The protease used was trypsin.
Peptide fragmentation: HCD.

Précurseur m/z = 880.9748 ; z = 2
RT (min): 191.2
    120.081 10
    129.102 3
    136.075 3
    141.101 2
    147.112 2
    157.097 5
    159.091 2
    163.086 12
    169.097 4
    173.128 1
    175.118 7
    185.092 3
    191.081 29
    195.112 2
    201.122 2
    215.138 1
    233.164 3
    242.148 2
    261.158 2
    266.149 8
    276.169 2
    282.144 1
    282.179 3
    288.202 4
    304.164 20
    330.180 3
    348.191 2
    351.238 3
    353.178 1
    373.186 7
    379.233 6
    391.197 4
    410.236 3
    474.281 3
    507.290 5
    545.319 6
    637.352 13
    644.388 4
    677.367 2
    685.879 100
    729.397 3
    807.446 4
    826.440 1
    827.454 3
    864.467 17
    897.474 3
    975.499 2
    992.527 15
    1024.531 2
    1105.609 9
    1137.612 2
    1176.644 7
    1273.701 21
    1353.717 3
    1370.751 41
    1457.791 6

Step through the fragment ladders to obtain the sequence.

The precursor has m/z 880.9748 and charge 2+, which gives a neutral mass of 1759.935 Da.

Reading the y ions from the C-terminus, with water plus a proton (19.018) as the start:
y1 175.118: +156.100 = R
y2 288.202: +113.084 = L/I
y3 474.281: +186.079 = W
y4 545.319: +71.038 = A
y5 644.388: +99.069 = V
y6 807.446: +163.058 = Y
y7 864.467: +57.021 = G
y8 992.527: +128.060 = Q
y9 1105.609: +113.082 = L/I
y10 1176.644: +71.035 = A
y11 1273.701: +97.057 = P
y12 1370.751: +97.050 = P
y13 1457.791: +87.040 = S
From the end of the y ladder to the whole peptide (MH+): 303.15 = a mass that would fit F + R, or M(+15.99) + R

The b ladder begins at 1.007 (a proton) and is read from the N-terminus:
b1 191.081: +190.074 = F with the terminal +43.01
b2 304.164: +113.083 = L/I
b3 391.197: +87.033 = S
b ion 897.474: +506.277 = a stretch of undetermined residues

Match: (+43.01)-FLSPPALQGYVAWLR, calculated mass 1759.941 Da. The ladders do not distinguish L from I.

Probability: 0.99
Assignments:
immonium F: 120.081
immonium Y: 136.075
int(PA-CO): 141.101
int(SP-CO): 157.097
immonium W: 159.091
a1: 163.086
int(PA): 169.097
int(LS-CO): 173.128
y1: 175.118
int(SP): 185.092
b1: 191.081
int(PP): 195.112
int(LS): 201.122
int(LQ): 242.148
int(PPA): 266.149
a2: 276.169
int(SPP): 282.144
int(PAL): 282.179
y2: 288.202
b2: 304.164
int(SPPA): 353.178
b3-H2O: 373.186
int(PPAL): 379.233
b3: 391.197
int(PALQ): 410.236
y3: 474.281
int(PPALQ): 507.290
y4: 545.319
y11++: 637.352
y5: 644.388
y12-NH3++: 677.367
y12++: 685.879
y13++: 729.397
y6: 807.446
y7: 864.467
b8: 897.474
y8-NH3: 975.499
y8: 992.527
y9: 1105.609
y10: 1176.644
y11: 1273.701
y12-NH3: 1353.717
y12: 1370.751
y13: 1457.791